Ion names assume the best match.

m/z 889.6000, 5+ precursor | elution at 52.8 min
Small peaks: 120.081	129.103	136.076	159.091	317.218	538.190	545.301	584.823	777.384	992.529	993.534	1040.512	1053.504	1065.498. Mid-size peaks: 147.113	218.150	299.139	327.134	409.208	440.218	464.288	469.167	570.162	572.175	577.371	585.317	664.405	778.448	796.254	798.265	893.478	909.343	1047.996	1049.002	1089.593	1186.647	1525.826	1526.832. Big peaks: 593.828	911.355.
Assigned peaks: y1+ at 147.113, y2+ at 218.150, y3+ at 317.218, y4+ at 464.288, y5+ at 577.371, y6+ at 664.405, y7+ at 778.448, y8+ at 893.478, y10+ at 1089.593, y10++ at 545.301, y11+ at 1186.647, y11++ at 593.828, y14+ at 1525.826, y1-H2O+ at 129.103, y11-H2O++ at 584.823, y11-NH3++ at 585.317, PPVD internal at 409.208, imm. F at 120.081, imm. W at 159.091, y14+ isotope at 1526.832
Best hit: [Carbamyl]-MFFWC[Carbamidomethyl]AC[Carbamidomethyl]C[Carbamidomethyl]LMVAWRVSASDAEHC[Carbamidomethyl]PELPPVDNSIFVAK
Conf.: 0.90
Next best: nothing close
PTMs: carbamylation on the N-terminus, carbamidomethylation on C5, carbamidomethylation on C7, carbamidomethylation on C8 and carbamidomethylation on C23; Monoisotopic mass: 4442.9866 Da; Error: -5.2 ppm; Matched intensity: 57%; Bond coverage: 11 of 36; Protein match: C4b-binding protein beta chain (C4BPB, P20851); Neutral mass: 4442.964 Da

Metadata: This sample is of Homo sapiens origin. Digestion protease: trypsin. Ion dissociation was performed by HCD.